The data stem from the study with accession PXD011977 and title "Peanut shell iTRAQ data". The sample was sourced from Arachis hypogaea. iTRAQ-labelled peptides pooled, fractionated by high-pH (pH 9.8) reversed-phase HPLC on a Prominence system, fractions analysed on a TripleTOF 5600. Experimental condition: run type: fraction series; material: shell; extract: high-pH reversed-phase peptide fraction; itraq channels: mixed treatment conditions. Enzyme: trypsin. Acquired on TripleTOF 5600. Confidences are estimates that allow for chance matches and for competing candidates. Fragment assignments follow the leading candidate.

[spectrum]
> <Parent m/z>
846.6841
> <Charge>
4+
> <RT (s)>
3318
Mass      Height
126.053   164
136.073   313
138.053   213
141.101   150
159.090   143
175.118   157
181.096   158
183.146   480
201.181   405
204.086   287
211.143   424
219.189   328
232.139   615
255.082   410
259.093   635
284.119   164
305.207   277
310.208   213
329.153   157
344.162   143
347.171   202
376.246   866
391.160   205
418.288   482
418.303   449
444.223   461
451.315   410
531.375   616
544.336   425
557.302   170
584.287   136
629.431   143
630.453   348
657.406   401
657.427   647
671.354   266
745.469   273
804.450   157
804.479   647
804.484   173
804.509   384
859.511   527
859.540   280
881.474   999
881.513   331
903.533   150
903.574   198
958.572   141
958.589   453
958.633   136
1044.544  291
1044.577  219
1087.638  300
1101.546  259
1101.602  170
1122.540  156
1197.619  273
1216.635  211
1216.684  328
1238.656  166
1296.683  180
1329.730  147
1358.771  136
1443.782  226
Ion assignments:
| m/z | ion |
|---|---|
| 175.118 | y1 |
| 232.139 | y2 |
| 347.171 | y3 |
| 444.223 | y4 |
| 557.302 | y5 |
| 671.354 | y6 |
| 881.474 | y8 |
| 1044.544 | y9 |
| 376.246 | b1 |
| 544.336 | b3 |
| 657.427 | b4 |
| 804.484 | b5 |
| 903.574 | b6 |
| 329.153 | y3-18 |
| 1197.619 | y11-17 |
| 629.431 | a4 |
| 136.073 | immonium Y |
Peptide: [iTRAQ8plex]-APAIFVFGDSNSDTGGLASGLGYPINLPN[Deamidated]GR with an M+1 precursor - 0.60; alternatively [iTRAQ8plex]-APAIFVFGDSN[Deamidated]SDTGGLASGLGYPINLPN[Deamidated]GR - 0.20
Precursor neutral mass: 3382.707 Da (M+1 peak)